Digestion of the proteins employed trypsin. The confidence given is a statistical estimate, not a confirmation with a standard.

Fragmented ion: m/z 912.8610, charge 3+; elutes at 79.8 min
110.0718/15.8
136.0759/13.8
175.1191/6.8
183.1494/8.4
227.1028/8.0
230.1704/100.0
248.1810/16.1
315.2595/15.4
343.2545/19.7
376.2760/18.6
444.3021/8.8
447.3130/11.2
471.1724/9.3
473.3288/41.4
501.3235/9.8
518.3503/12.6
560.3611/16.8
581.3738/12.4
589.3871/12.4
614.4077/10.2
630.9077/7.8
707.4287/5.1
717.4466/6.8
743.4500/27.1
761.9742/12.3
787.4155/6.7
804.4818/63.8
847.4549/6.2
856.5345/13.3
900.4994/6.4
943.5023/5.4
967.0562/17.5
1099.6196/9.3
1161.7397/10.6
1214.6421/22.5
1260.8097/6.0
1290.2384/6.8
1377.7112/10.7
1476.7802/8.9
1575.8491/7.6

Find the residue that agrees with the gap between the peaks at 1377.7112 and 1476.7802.
A difference of 99.0690 is observed; it matches valine (V), residue mass 99.0684.

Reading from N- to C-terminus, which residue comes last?
The residue is lysine (K).

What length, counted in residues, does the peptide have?
Peptide length = 19 residues.

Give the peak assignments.
y1 +K(tmt) 376.28 | y2 +P 473.33 | y3 +S 560.36 | y4 +F 707.43 | y5 +P 804.48 | y6 +K(tmt) 1161.74 | y6^2 581.37 | y7 +V 1260.81 | y7^2 630.91 | y9^2 +YV 761.97 | b1 +(tmt)-I 343.25 | b2 +T 444.30 | b3 +G 501.32 | b4 +L 614.41 | b5 +E 743.45 | b6 +L 856.53 | b9 +GAD 1099.62 | b10 +D 1214.64 | b11 +Y 1377.71 | b12 +V 1476.78 | b13 +V 1575.85 | b14^2 +K(tmt) 967.06 | a1 315.26 | immonium Y 136.08 | tag ion 230.17

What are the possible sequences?
(tmt)-ITGLELGADDYVVK(tmt)PFSPK(tmt)
Assignment confidence: high, 99%

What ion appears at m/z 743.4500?
m/z 743.4500 corresponds to b5, i.e. the first 5 residues (ITGLE), charge 1+.

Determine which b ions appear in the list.
b1, b2, b3, b4, b5, b6, b9, b10, b11, b12, b13 and b14.

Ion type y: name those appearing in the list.
y1, y2, y3, y4, y5, y6, y7 and y9.

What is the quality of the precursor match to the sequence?
The calculated m/z equals 912.8645; accordingly, the error equals -3.9 ppm.